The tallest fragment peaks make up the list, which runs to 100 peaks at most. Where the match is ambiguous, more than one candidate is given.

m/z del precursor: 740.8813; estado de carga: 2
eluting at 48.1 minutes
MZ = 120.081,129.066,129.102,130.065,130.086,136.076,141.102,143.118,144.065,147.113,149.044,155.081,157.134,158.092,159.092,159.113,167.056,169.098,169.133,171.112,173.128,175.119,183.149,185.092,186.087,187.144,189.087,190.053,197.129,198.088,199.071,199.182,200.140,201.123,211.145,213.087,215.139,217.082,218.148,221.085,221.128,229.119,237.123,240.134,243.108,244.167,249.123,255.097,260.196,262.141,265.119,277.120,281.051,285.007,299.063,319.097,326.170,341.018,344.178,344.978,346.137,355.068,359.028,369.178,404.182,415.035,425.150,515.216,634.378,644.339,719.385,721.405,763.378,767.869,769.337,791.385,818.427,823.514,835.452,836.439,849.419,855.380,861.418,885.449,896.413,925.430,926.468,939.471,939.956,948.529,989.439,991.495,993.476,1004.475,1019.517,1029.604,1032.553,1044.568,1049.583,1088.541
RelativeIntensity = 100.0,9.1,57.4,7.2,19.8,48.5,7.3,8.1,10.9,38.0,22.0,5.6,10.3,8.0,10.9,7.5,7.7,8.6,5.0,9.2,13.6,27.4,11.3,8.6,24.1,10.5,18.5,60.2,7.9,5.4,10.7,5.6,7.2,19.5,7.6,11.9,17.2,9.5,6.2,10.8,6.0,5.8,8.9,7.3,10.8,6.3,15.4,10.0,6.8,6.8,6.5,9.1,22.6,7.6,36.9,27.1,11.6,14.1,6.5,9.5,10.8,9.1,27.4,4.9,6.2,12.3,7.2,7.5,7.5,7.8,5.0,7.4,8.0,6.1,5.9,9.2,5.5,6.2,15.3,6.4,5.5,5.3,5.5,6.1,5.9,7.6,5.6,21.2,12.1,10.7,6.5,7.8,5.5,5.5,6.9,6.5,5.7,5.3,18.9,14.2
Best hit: [+42.0106]-M[+15.9949]ELTLNSSSSLIK
Match confidence: 0.99
Could also be: nothing close
Modified residues: acetylation on the N-terminus and oxidation on M1
Monoisotopic mass: 1479.7491 Da
Matched intensity: 24%
Bond coverage: 9 of 12
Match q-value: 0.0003
Precursor neutral mass: 1479.748 Da
Order taken from the database: S8-L11
Annotated peaks: 147.11 (y1 +K); 260.20 (y2 +I); 634.38 (y6); 721.41 (y7 +S); 835.45 (y8 +N); 948.53 (y9 +L); 1049.58 (y10 +T); 190.05 (b1 +[+42.0106]-M[+15.9949]); 319.10 (b2 +E); 129.10 (y1-H2O); 130.09 (y1-NH3); 818.43 (y8-NH3); 1032.55 (y10-NH3); 255.10 (b2-CH4SO); 515.22 (b4-H2O); 404.18 (a3)

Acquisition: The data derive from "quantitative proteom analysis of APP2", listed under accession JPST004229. Sample species: Arabidopsis thaliana. The digesting enzyme was trypsin. The instrument in this experiment was Orbitrap Exploris 480; ions were fragmented by HCD.